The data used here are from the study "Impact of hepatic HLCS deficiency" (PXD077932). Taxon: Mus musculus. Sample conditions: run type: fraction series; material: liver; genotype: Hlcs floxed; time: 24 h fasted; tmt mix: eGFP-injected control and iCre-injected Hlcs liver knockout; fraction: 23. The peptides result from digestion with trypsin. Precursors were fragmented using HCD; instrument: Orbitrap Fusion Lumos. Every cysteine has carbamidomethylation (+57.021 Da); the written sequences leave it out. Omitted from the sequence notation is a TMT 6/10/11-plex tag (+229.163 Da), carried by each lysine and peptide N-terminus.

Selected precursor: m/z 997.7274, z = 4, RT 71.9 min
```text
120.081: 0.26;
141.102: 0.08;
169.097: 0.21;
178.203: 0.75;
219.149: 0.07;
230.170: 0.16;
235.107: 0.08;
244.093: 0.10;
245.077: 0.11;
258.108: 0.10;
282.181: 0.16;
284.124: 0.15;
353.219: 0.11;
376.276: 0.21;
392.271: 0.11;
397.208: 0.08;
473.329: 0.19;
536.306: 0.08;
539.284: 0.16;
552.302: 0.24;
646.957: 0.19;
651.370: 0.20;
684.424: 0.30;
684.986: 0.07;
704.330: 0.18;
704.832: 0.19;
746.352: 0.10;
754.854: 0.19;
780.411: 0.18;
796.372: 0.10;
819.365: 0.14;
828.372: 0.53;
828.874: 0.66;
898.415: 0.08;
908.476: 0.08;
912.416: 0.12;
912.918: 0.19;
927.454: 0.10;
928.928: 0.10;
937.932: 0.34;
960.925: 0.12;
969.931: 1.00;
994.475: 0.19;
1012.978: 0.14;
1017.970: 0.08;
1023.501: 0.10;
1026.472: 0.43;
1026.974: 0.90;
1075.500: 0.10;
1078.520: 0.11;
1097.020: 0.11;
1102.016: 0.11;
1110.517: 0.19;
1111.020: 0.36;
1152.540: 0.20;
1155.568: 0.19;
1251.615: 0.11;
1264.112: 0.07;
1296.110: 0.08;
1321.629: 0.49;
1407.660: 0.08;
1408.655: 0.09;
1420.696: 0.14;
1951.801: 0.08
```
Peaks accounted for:
- y1 +K, 376.28
- y2 +C, 536.31
- b6, 927.45
- b8 +VE, 1155.57
- b10 +HD, 1407.66
- b10++, 704.33
- b11++ +T, 754.85
- b25+++, 994.48
- b27+++ +DQ, 1075.50
- y23-NH3++, 1408.66
- immonium F, 120.08
- whole tag, 230.17
- b10++ isotope, 704.83
Rank 1: AHCLSEVEHDTM(diox)PADLPAIAADFVEDQEVCK
Probability: 0.30
Alternatives: none found